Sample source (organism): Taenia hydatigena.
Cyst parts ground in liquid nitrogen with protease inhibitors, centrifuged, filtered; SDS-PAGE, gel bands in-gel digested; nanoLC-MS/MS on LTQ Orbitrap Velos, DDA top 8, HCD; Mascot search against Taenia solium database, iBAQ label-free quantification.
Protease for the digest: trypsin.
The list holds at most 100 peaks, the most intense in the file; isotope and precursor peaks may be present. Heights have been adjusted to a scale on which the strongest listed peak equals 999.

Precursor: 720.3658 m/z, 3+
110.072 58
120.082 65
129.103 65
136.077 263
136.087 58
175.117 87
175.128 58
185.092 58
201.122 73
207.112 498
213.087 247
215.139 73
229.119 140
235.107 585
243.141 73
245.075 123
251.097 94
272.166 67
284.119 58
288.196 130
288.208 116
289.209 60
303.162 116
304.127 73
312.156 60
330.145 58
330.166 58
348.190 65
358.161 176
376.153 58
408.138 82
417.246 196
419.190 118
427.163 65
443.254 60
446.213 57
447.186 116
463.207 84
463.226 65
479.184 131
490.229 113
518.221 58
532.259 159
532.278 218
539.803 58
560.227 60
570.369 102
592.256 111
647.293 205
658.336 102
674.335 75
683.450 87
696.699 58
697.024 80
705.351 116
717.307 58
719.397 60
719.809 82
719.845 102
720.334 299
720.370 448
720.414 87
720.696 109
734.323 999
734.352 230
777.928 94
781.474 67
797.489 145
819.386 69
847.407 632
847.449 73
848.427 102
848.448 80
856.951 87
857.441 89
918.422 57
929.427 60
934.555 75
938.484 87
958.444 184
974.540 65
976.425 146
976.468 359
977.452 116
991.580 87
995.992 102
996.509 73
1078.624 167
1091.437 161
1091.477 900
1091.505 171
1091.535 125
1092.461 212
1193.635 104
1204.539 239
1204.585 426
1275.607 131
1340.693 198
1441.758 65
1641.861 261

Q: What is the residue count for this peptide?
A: The peptide has 20 residues.

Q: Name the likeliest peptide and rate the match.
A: APDYASITFDSGHNLGIRPK
Assignment confidence: very strong, 99%

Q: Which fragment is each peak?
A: 136.077 imm(Y), 1641.861 y15, 1340.693 y12, 958.444 b18++, 1078.624 y10, 797.489 y7, 419.190 a4, 447.186 b4, 490.229 a5, 1193.635 y11, 570.369 y5, 995.992 y18++, 777.928 y14++, 856.951 y16++, 683.450 y6, 938.484 y17++, 991.580 y9, 848.448 y16-NH3++, 934.555 y8, 819.386 b8, 129.103 y1-H2O, 120.082 imm(F), 974.540 y9-NH3, 1441.758 y13, 110.072 imm(H), 284.119 b3, 518.221 b5, 539.803 y10++

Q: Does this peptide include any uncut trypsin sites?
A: It has none.

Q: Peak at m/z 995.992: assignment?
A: That peak, m/z 995.992, is y18++: the last 18 residues (DYASITFDSGHNLGIRPK), charge 2+.

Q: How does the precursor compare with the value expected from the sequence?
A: Theoretical m/z 720.3675; mass error -2.4 ppm.